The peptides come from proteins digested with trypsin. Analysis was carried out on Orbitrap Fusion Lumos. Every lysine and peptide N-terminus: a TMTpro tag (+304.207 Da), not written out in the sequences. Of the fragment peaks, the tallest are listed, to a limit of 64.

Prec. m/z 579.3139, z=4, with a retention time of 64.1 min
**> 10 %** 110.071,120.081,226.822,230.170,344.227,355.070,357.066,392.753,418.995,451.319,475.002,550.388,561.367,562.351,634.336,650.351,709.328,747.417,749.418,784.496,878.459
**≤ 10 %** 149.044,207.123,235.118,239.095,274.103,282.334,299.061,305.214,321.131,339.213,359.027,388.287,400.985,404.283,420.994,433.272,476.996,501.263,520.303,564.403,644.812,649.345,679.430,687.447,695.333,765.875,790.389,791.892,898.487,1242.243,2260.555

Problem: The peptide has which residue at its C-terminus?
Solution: The residue is lysine (K).

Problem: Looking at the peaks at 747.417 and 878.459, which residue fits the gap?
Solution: gap=131.042; residue=methionine (M); residue mass=131.040

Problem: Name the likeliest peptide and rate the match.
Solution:
1) VN(+0.98)DIMHTGDEIPHVK | high, 95%

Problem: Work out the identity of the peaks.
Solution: 451.319 y1, 550.388 y2, 687.447 y3, 344.227 y3++, 784.496 y4, 392.753 y4++, 404.283 b1, 634.336 b3, 747.417 b4, 878.459 b5, 644.812 b9++, 709.328 b10++, 765.875 b11++, 274.103 int(TGD), 110.071 immonium H, 305.214 intact tag

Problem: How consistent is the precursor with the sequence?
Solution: Theoretical m/z = 579.3144, thus error = -0.8 ppm.

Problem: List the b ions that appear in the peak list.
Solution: b1, b3, b4, b5, b9, b10 and b11.

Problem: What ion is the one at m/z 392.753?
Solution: Peak at m/z 392.753, assigned y4++: the last 4 residues (PHVK), charge 2+.

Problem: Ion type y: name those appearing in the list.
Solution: y1, y2, y3 and y4.